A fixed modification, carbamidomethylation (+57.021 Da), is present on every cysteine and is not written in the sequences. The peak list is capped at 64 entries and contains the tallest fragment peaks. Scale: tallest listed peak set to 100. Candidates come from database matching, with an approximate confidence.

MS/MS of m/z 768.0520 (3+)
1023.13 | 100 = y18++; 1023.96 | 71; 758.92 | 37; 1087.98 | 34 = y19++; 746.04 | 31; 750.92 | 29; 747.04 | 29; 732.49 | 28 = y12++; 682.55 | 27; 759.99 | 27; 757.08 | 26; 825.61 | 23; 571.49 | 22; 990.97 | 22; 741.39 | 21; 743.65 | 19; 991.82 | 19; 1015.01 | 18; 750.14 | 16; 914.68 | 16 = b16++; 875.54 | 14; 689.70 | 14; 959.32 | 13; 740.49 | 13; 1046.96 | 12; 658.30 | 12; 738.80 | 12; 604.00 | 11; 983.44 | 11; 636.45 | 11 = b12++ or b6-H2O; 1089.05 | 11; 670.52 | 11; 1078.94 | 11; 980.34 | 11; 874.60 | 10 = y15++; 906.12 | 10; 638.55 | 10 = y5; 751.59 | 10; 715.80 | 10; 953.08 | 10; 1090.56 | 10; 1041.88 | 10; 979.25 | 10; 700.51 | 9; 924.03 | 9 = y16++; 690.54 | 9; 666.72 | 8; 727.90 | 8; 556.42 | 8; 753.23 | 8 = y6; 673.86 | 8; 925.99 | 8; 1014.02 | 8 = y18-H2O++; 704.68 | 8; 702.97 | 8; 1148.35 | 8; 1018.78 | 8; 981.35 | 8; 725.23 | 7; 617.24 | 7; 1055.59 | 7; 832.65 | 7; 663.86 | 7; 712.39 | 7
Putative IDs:
- KEPTVVGKPSTFM[Oxidation]MDYLSQK (0.50)
- KEPTVVGKPSTFMM[Oxidation]DYLSQK (0.45)
Precursor neutral mass: 2301.134 Da

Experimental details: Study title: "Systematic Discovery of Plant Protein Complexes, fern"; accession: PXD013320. The sample material stems from Ceratopteris richardii. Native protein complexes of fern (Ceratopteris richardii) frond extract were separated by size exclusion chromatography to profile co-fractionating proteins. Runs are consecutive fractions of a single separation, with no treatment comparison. Experimental condition: run type: fraction series; material: frond extract; extract: native extract, size exclusion chromatography. Digest: trypsin. Mass spectrometer: Orbitrap Fusion. MS2 resolution: low (0.5 m/z tolerance).